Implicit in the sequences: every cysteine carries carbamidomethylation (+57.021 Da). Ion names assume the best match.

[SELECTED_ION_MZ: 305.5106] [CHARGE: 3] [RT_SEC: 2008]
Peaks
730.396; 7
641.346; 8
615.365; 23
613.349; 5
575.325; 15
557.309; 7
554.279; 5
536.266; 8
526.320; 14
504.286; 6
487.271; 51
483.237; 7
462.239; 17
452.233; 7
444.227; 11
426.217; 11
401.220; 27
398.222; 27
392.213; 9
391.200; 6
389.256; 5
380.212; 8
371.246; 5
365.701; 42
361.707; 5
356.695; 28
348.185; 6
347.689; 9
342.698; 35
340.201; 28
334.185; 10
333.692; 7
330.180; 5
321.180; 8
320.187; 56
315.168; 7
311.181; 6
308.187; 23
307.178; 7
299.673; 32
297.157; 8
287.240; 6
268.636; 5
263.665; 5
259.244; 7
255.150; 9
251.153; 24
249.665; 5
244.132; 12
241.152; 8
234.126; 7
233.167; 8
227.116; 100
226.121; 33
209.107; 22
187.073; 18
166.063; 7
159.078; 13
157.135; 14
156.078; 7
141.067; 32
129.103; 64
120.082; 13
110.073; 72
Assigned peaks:
110.073 immonium H
120.082 immonium F
157.135 a(2)
159.078 AD-CO internal
187.073 AD internal
227.116 y(2)
244.132 DK internal
251.153 IH internal
299.673 y(5)-NH3^2
308.187 y(5)^2
315.168 ADK internal
340.201 y(3)
356.695 y(6)-H2O^2
365.701 y(6)^2
389.256 KFI internal
391.200 DKF internal
392.213 y(7)-H2O^2
398.222 FIH internal
401.220 y(7)^2
462.239 ADKF internal
487.271 y(4)
504.286 DKFI internal
526.320 KFIH internal
557.309 b(5)-H2O
575.325 b(5)
615.365 y(5)
730.396 y(6)
Likeliest peptide: LADKFIHA
Probability: 0.99
Molecular formula: C43H67N11O11; Monoisotopic mass: 913.5022 Da; Precursor error: +8.5 ppm; Explained intensity: 58%; Organism: Homo sapiens; Residues the ladder does not order: H7-A8

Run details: Origin (species): Homo sapiens. Fragmentation | HCD.